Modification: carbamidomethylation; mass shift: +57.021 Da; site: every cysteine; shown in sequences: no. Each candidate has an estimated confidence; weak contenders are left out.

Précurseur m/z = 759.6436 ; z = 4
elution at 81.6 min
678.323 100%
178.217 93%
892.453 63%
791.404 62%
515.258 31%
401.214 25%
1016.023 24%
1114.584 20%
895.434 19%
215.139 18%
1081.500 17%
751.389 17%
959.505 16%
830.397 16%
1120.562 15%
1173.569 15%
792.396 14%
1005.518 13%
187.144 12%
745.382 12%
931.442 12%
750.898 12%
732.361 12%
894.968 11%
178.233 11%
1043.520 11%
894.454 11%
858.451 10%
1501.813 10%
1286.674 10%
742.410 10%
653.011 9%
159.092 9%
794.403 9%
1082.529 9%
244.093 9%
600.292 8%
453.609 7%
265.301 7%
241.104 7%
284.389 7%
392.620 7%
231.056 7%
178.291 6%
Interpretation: KVEQDTETK(gg)ITISSLQDLTLYNPER
Chance of being right: 98%
Formula: C130H215N35O48
Monoisotopic mass: 3034.5459 Da
Cleavages seen: 14 of 24
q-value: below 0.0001
Species: Homo sapiens
Observed mass: 3034.545 Da
Stretches of unproven order: K1-D5, T6-E7, T11-I12, S14-Q16, P23-R25
Peak labels: 401.214 y3 +PER, 515.258 y4 +N, 678.323 y5 +Y, 791.404 y6 +L, 892.453 y7 +T, 1005.518 y8 +L, 1120.562 y9 +D, 600.292 b5, 830.397 b7 +TE, 931.442 b8 +T, 1173.569 b9 +K(gg), 1286.674 b10 +I, 750.898 b12^2+ +TI, 794.403 b13^2+ +S, 1016.023 b17^2+, 1114.584 b19-NH3^2+, 187.144 int IT-CO, 215.139 int IT, 244.093 int QD

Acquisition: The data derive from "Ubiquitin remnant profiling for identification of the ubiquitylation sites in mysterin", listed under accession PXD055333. The sample was prepared from Homo sapiens. Recorded for this sample: strain: HEK293T; material: cells; genotype: mysterin RING finger mutant (H4014N) overexpression; extract: K-ε-GG ubiquitin remnant peptide enrichment. Protease: trypsin. Run on Orbitrap Fusion Lumos, fragmented with HCD.